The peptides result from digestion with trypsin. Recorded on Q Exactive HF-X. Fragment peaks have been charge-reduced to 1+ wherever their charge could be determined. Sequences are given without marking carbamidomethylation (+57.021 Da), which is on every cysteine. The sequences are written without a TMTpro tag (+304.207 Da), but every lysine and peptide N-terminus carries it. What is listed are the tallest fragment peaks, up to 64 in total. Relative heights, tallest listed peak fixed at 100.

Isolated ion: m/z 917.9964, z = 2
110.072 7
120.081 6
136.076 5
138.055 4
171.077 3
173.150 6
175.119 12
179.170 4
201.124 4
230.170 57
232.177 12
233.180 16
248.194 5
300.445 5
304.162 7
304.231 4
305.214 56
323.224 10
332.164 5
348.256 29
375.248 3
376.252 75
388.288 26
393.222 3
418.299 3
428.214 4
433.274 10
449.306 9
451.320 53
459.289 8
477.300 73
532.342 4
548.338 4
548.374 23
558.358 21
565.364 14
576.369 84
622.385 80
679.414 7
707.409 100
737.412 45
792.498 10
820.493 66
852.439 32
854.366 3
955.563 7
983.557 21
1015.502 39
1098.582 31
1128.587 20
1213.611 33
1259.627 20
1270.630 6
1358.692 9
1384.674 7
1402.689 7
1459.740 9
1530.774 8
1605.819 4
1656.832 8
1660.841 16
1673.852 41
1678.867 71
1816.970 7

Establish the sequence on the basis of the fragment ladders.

Taking the precursor at m/z 917.9964 with its charge of 2+, we get a neutral mass of 1833.978 Da.

Stepping through the y ions from the C-terminus, beginning from water plus a proton (19.018):
y1 451.320: +432.302 = K(+304.21)
y2 565.364: +114.044 = N
y3 622.385: +57.021 = G
y4 737.412: +115.027 = D
y5 852.439: +115.027 = D
y6 1015.502: +163.063 = Y
y7 1128.587: +113.085 = L/I
y8 1259.627: +131.040 = M
y9 1358.692: +99.065 = V
y10 1459.740: +101.048 = T
Delta mass, final y ion to intact peptide (MH+): 375.25 = A with the terminal +304.21

The b ions, taken from the N-terminus, build up from a proton (1.007):
b1 376.252: +375.245 = A with the terminal +304.21
b2 477.300: +101.048 = T
b3 576.369: +99.069 = V
b4 707.409: +131.040 = M
b5 820.493: +113.084 = L/I
b6 983.557: +163.064 = Y
b7 1098.582: +115.025 = D
b8 1213.611: +115.029 = D
b9 1270.630: +57.019 = G
b10 1384.674: +114.044 = N
Delta (MH+ - H2O - last b): 432.30 = K(+304.21)

For the matched peptide, ATVMLYDDGNK, the calculated mass is 1833.979 Da. Caveat: nothing in these steps tells L from I.

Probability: 99%
Fragment assignments: 136.076: Y immonium; 201.124: int. TV; 305.214: whole tag; 332.164: int. TVM; 348.256: a1; 376.252: b1; 449.306: a2; 451.320: y1; 459.289: b2-H2O; 477.300: b2; 548.338: y2-NH3; 548.374: a3; 558.358: b3-H2O; 565.364: y2; 576.369: b3; 622.385: y3; 679.414: a4; 707.409: b4; 737.412: y4; 792.498: a5; 820.493: b5; 852.439: y5; 955.563: a6; 983.557: b6; 1015.502: y6; 1098.582: b7; 1128.587: y7; 1213.611: b8; 1259.627: y8; 1270.630: b9; 1358.692: y9; 1384.674: b10; 1459.740: y10